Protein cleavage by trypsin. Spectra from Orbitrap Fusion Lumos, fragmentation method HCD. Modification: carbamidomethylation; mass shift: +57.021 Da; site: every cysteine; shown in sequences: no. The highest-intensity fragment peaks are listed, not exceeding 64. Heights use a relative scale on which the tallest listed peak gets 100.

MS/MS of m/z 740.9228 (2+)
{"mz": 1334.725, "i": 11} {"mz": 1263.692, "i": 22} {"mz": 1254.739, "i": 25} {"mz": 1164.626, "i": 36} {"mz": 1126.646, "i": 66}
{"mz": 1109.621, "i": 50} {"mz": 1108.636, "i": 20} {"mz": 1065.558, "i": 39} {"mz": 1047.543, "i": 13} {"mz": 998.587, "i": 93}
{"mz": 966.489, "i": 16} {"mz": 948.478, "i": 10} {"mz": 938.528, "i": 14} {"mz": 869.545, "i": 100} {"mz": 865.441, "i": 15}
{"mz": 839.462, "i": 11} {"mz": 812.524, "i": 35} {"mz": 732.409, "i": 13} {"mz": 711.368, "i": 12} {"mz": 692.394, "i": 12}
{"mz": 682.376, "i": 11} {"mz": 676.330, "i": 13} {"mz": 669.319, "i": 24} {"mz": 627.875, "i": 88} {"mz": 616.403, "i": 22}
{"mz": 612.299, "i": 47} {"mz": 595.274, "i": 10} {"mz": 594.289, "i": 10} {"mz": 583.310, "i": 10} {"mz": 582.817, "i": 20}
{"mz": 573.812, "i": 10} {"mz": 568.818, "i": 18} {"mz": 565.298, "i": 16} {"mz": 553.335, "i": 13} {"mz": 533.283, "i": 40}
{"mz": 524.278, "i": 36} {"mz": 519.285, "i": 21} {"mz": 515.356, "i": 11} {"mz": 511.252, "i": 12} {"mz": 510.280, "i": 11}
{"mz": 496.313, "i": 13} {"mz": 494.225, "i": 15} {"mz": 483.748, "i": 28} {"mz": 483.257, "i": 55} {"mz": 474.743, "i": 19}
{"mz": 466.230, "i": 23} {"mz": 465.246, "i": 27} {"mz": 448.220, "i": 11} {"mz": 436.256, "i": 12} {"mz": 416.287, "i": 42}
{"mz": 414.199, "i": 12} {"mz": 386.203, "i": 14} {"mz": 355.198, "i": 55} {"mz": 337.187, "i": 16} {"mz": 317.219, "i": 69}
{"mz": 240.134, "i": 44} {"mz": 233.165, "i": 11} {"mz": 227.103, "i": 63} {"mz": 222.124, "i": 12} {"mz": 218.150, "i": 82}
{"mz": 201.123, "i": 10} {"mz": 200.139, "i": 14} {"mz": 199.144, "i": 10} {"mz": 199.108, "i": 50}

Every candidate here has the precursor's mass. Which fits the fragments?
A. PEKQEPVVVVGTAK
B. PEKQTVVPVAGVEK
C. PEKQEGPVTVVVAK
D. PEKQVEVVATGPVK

C fits best. Ion matches (b and y): 13 for A, 9 for B, 26 for C and 10 for D.

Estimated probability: 99%
Fragment ions: 199.108 (a2), 199.144 (internal VV), 200.139 (y2-H2O), 201.123 (y2-NH3), 218.150 (y2), 227.103 (b2), 317.219 (y3), 337.187 (b3-H2O), 355.198 (b3), 386.203 (internal EKQ), 416.287 (y4), 465.246 (b4-H2O), 466.230 (b4-NH3), 474.743 (b9-H2O(2+)), 483.257 (b4), 483.748 (b9(2+)), 496.313 (internal PVTVV), 515.356 (y5), 524.278 (b10-H2O(2+)), 533.283 (b10(2+)), 573.812 (b11-H2O(2+)), 582.817 (b11(2+)), 594.289 (b5-H2O), 595.274 (b5-NH3), 612.299 (b5), 616.403 (y6), 627.875 (y12(2+)), 669.319 (b6), 692.394 (y13(2+)), 732.409 (prec-NH3(2+)), 812.524 (y8), 865.441 (b8), 869.545 (y9), 948.478 (b9-H2O), 966.489 (b9), 998.587 (y10), 1047.543 (b10-H2O), 1065.558 (b10), 1108.636 (y11-H2O), 1109.621 (y11-NH3), 1126.646 (y11), 1164.626 (b11), 1254.739 (y12), 1263.692 (b12), 1334.725 (b13)